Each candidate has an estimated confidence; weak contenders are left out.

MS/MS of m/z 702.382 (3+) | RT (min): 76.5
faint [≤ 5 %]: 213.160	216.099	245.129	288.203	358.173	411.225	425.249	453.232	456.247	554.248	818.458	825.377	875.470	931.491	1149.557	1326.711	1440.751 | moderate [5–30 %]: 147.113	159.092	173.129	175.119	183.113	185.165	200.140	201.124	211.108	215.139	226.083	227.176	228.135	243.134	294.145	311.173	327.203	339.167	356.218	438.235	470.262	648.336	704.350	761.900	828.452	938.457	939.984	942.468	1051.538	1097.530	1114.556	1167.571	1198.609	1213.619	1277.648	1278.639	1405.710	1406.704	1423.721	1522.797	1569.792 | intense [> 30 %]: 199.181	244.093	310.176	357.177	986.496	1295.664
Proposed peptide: LIENIVQPFILRDEDYK
Confidence: 99%
Alternatives: n/a
PTMs: none
Formula: C97H153N23O29
Calculated monoisotopic mass: 2104.1205 Da
Explained intensity: 74%
Source protein: Phosphotransferase (DPMN_066707, A0A9D3YXX0)
Location: 55-71
Neutral mass: 2104.124 Da
Peptide ends: one end was not made by the enzyme
Stretches of unproven order: R12-D13, E14-D15
Fragment matches:
y10	1295.664
a2	199.181
y2	310.176
internal EN	244.093
internal IEN	357.177
b2	227.176
y10++	648.336
internal NI	228.135
internal NI-CO	200.140
y11	1423.721
y1	147.113
y11-NH3	1406.704
internal IEN-H2O	339.167
y12	1522.797
internal EN-H2O	226.083
y10-NH3	1278.639
y10-H2O	1277.648
y9	1198.609
b4	470.262
y7	938.457
internal IE	243.134
y12++	761.900
y8	1051.538
y15++	939.984
internal IV-CO	185.165
internal NIV	327.203
internal IE-CO	215.139
b3	356.218
y11-H2O	1405.710
y4	554.248
y6	825.377
internal ENIV	456.247
internal PF	245.129
b4-NH3	453.232
internal EN-CO	216.099
internal IV	213.160
y14++	875.470

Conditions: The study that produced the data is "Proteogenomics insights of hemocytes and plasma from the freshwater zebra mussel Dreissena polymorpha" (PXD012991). The sample originates from Dreissena polymorpha. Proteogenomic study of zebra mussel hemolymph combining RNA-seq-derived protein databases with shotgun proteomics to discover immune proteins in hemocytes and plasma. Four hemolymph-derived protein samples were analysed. The digest was prepared with trypsin. Instrument = Q Exactive.